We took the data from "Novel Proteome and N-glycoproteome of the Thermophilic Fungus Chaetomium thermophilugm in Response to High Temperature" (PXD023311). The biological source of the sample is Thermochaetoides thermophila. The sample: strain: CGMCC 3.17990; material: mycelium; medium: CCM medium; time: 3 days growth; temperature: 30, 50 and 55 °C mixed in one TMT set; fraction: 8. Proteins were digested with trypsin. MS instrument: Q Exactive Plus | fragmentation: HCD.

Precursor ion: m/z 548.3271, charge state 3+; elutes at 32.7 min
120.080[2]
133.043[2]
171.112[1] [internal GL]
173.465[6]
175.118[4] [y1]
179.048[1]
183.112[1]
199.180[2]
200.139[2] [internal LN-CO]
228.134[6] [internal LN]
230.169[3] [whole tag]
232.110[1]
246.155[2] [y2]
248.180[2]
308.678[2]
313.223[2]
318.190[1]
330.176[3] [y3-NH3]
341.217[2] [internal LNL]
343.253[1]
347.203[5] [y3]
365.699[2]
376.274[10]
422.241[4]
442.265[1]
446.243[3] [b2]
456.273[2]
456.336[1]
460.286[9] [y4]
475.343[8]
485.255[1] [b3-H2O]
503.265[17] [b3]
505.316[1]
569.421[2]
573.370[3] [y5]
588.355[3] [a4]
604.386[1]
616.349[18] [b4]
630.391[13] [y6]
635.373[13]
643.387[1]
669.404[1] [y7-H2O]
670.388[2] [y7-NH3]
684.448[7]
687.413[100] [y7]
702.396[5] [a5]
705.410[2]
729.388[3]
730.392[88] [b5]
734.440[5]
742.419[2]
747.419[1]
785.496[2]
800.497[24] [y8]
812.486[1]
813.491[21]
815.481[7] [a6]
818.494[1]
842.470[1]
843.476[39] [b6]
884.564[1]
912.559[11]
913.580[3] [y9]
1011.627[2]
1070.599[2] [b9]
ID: [+229.1629]-SEGLNLIGGLITAR (99%)
Formula: C69[13C]4H128N19[15N]O22
Monoisotopic mass: 1641.9617 Da
Share of listed intensity explained: 74%
Backbone bonds with an ion: 12 of 13
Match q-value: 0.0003
Protein match: RNA polymerase II assembly factor Rtp1 C-terminal domain-containing protein (CTHT_0002900, G0RZG7)
Residues: 478-491
Measured neutral mass: 1641.959 Da
Order not fixed by the main ion series: S1-E2